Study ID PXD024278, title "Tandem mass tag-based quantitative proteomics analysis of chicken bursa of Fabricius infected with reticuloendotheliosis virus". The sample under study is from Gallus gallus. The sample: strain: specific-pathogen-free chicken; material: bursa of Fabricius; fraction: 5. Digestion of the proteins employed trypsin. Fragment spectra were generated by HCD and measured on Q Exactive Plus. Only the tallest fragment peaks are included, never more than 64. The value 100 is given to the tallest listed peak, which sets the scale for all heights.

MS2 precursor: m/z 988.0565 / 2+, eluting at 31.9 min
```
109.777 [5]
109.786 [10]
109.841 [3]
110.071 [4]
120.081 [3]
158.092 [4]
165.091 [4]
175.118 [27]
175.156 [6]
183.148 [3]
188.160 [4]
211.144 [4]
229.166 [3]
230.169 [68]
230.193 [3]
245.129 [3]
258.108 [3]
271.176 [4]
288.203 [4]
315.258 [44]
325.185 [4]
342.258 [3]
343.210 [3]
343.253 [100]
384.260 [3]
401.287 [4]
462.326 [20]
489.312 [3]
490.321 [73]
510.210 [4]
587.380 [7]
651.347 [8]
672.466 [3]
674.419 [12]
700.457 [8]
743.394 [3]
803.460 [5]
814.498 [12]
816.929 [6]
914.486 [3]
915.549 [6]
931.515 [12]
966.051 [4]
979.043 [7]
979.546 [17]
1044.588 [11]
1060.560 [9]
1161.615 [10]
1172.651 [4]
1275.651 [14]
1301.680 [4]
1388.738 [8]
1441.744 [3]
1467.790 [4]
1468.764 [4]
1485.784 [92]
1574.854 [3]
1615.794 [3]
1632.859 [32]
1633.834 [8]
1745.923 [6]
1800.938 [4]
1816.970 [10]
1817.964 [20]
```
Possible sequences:
- [+229.1629]-LFPLNTEQESSVLLR | 0.99
Mods: a TMT 6/10/11-plex tag on the N-terminus
Calculated monoisotopic mass: 1974.0989 Da
Precursor mass error: -0.2 ppm
Matched intensity: 84%
Bonds covered: 13 of 14
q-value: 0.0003
Protein match: Pre-rRNA-processing protein TSR1 homolog (SMG6, A0A8V1ANL1)
Protein positions: 220-234
Protein's organism: Gallus gallus
Precursor neutral mass: 1974.098 Da
Annotation:
343.253 → b1
1485.784 → y13
490.321 → b2
230.169 → cleaved tag
315.258 → a1
1632.859 → y14
175.118 → y1
462.326 → a2
979.546 → prec-NH3(2+)
1275.651 → y11
674.419 → y6
931.515 → y8
814.498 → b5
1044.588 → b7
1161.615 → y10
1060.560 → y9
1388.738 → b10
700.457 → b4
979.043 → prec-H2O(2+)
587.380 → b3
816.929 → y14(2+)
915.549 → b6
803.460 → y7
325.185 → int PLN
1468.764 → y13-NH3
271.176 → y2-NH3
288.203 → y2
1172.651 → b8
401.287 → y3
158.092 → y1-NH3
211.144 → int PL
1301.680 → b9
1467.790 → y13-H2O
384.260 → y3-NH3
743.394 → y13(2+)
672.466 → a4
245.129 → int FP
183.148 → int PL-CO
258.108 → int EQ
914.486 → y8-NH3
120.081 → imm. F